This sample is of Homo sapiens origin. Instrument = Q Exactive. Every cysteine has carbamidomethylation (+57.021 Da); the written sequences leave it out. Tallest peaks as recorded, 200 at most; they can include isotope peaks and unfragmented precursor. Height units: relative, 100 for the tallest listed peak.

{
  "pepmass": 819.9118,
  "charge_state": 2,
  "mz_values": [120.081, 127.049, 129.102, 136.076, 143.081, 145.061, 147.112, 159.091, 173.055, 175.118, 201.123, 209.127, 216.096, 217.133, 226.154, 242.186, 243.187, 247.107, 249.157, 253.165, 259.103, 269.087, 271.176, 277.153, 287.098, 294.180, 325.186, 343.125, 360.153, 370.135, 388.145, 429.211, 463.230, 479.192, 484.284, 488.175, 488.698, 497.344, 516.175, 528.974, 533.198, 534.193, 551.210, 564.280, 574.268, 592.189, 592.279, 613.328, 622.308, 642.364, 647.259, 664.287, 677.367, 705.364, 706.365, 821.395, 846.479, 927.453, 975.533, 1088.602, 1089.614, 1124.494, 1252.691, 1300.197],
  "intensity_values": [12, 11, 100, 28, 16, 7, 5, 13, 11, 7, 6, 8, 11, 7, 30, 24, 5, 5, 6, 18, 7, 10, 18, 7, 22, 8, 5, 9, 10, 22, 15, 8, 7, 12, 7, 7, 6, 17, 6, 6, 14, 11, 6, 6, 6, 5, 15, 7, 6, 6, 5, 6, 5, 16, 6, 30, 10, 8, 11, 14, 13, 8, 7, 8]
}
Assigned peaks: none made
Proposed sequence: no reliable match
Neutral mass: 1637.809 Da